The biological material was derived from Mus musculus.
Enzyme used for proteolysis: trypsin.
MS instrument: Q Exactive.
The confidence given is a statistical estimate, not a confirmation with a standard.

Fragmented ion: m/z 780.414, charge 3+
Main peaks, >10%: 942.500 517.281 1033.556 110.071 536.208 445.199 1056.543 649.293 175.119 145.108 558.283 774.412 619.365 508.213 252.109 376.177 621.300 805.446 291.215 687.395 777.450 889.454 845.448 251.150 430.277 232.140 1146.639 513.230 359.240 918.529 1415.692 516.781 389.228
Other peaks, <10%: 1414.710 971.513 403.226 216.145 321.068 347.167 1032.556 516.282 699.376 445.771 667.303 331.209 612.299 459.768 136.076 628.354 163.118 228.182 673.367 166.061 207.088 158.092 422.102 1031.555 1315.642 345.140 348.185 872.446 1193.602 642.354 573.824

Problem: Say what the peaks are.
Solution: 110.07: immonium H, 145.11: whole tag, 158.09: y1-NH3, 175.12: y1, 232.14: b1, 251.15: int. IH, 252.11: int. HN, 331.21: y3, 345.14: int. TNE, 347.17: b2, 403.23: b4 2+, 430.28: y4, 459.77: b5 2+, 513.23: int. PATNE, 517.28: b6 2+, 573.82: b7 2+, 612.30: int. PATNEV, 619.37: b3, 642.35: b8 2+, 673.37: y6, 687.40: int. DK[iTRAQ4plex]WI, 699.38: b9 2+, 774.41: y7, 777.45: a4, 805.45: b4, 845.45: y8, 918.53: b5, 942.50: y9, 1033.56: b6, 1056.54: y10, 1146.64: b7, 1193.60: y11

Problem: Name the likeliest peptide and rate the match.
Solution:
1. [iTRAQ4plex]-SDK[iTRAQ4plex]WIDIHNPATNEVVGR (99%)

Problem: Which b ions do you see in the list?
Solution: b1, b2, b3, b4, b5, b6, b7, b8 and b9.

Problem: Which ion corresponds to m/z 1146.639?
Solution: The ion b7 gives the peak at m/z 1146.639; it corresponds to the first 7 residues (SDKWIDI), charge 1+.

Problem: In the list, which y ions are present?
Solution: y1, y3, y4, y6, y7, y8, y9, y10 and y11.